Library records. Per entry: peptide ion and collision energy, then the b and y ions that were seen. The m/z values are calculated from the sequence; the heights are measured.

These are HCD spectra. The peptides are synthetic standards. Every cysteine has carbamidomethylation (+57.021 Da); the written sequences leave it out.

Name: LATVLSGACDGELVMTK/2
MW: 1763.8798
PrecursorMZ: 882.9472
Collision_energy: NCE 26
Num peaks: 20
147.11 5 y1
185.13 4 b2
248.16 5 y2
286.18 26 b3
379.20 35 y3
385.24 39 b4
478.27 12 y4
498.33 13 b5
585.36 4 b6
591.35 10 y5
634.29 4 y12(2+)
690.83 11 y13(2+)
777.42 11 y7
873.45 21 b9
892.44 10 y8
1052.48 29 y9
1123.51 22 y10
1180.53 62 y11
1267.57 100 y12
1380.65 44 y13

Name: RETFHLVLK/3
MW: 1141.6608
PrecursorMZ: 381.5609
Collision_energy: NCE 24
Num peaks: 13
147.11 100 y1
236.68 2 y4(2+)
260.20 48 y2
305.21 20 y5(2+)
336.17 67 b5(2+)
359.27 16 y3
387.20 13 b3
392.71 70 b6(2+)
472.35 35 y4
534.27 34 b4
609.41 5 y5
671.33 10 b5
784.41 3 b6

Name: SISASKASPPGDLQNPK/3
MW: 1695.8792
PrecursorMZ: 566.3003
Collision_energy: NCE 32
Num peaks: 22
147.11 9 y1
201.12 46 b2
244.17 21 y2
288.16 4 b3
358.21 13 y3
434.73 18 y8(2+)
483.26 45 y9(2+)
486.27 8 y4
599.35 17 y5
626.34 13 y12(2+)
645.36 6 b7
669.85 15 y13(2+)
670.35 8 b14(2+)
705.37 8 y14(2+)
714.38 20 y6
732.39 22 b8
748.89 100 y15(2+)
771.40 27 y7
868.45 61 y8
965.51 91 y9
1052.54 38 y10
1123.57 21 y11

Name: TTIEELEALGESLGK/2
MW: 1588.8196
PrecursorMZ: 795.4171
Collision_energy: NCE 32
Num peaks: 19
147.11 13 y1
203.10 46 b2
204.13 34 y2
316.19 10 b3
317.22 18 y3
404.25 42 y4
445.23 23 b4
533.29 17 y5
574.27 11 b5
590.31 100 y6
687.36 6 b6
703.40 50 y7
774.44 80 y8
816.40 5 b7
903.48 81 y9
1016.56 59 y10
1145.60 50 y11
1274.65 53 y12
1387.73 21 y13

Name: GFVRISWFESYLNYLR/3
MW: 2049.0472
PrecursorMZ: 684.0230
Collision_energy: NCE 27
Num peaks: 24
175.12 23 y1
205.10 7 b2
288.20 14 y2
421.23 7 y6(2+)
423.73 10 b7(2+)
451.27 17 y3
460.27 8 b4
497.27 6 b8(2+)
561.79 10 b9(2+)
565.31 93 y4
573.35 8 b5
605.31 8 b10(2+)
660.38 21 b6
678.39 100 y5
841.46 63 y6
846.46 55 b7
923.49 9 y14(2+)
928.49 81 y7
993.53 38 b8
1057.53 49 y8
1122.57 33 b9
1204.60 8 y9
1209.61 22 b10
1372.67 13 b11

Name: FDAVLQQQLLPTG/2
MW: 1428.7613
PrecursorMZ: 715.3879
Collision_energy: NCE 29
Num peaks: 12
177.09 6 y2
263.10 6 b2
274.14 100 y3
334.14 9 b3
387.22 6 y4
433.21 6 b4
546.29 3 b5
674.35 4 b6
802.41 3 b7
930.47 7 b8
1043.55 11 b9
1156.64 4 b10

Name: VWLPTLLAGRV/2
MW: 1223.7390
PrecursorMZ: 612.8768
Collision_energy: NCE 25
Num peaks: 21
118.09 1 y1
274.19 1 y2
286.15 85 b2
331.21 3 y3
365.23 1 y7(2+)
399.24 25 b3
402.25 4 y4
413.76 25 y8(2+)
470.30 24 y9(2+)
496.29 1 b4
515.33 6 y5
554.34 1 b10(2+)
563.34 1 y10(2+)
628.41 2 y6
710.42 2 b6
729.46 3 y7
823.51 1 b7
826.51 100 y8
894.54 1 b8
939.60 25 y9
1125.68 1 y10

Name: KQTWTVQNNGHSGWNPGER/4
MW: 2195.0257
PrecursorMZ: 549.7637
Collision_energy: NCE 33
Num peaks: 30
175.12 18 y1
229.62 36 y4(2+)
257.16 7 b2
272.65 1 b4(2+)
304.16 5 y2
323.17 3 b5(2+)
358.21 8 b3
361.18 25 y3
458.24 100 y4
520.24 6 y9(2+)
544.29 10 b4
548.75 4 y10(2+)
572.28 16 y5
605.77 5 y11(2+)
645.34 31 b5
647.82 1 b11(2+)
662.79 16 y12(2+)
719.84 5 b13(2+)
726.82 10 y13(2+)
744.40 12 b6
758.36 5 y6
776.36 5 y14(2+)
812.88 1 b14(2+)
815.38 17 y7
869.91 4 b15(2+)
872.46 2 b7
902.41 30 y8
986.51 1 b8
1039.47 4 y9
1096.49 4 y10